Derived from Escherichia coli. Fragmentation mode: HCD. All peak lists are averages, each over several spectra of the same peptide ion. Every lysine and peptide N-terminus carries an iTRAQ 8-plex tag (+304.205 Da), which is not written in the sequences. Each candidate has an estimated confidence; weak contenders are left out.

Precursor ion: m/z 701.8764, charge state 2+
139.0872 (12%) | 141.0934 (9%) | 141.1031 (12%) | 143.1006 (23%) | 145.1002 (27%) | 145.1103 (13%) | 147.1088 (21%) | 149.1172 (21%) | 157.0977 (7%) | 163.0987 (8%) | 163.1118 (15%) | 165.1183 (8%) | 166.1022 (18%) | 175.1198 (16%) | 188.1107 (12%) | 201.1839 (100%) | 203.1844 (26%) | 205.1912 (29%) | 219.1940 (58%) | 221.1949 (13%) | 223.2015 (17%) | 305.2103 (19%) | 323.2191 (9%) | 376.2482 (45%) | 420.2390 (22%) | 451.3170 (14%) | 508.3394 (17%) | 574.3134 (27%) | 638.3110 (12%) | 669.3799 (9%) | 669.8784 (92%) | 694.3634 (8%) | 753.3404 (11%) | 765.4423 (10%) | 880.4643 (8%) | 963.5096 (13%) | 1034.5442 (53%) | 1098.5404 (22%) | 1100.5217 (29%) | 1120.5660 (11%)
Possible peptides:
* AM(+15.99)DEQGK	90%
Theoretical neutral mass: 1401.7383 Da
Intensity explained: 29%
Backbone bonds with an ion: 5 of 6
Protein match: DNA-binding protein H-NS (hns, P0ACF8)
Residues: 122-128
Residues whose order the peaks leave open: E4-Q5
Marked peaks:
669.8784 prec-CH4SO 2+
376.2482 b1
574.3134 b3-CH4SO
305.2103 whole tag
508.3394 y2
451.3170 y1
963.5096 y6-CH4SO
638.3110 b3
765.4423 y4
880.4643 y5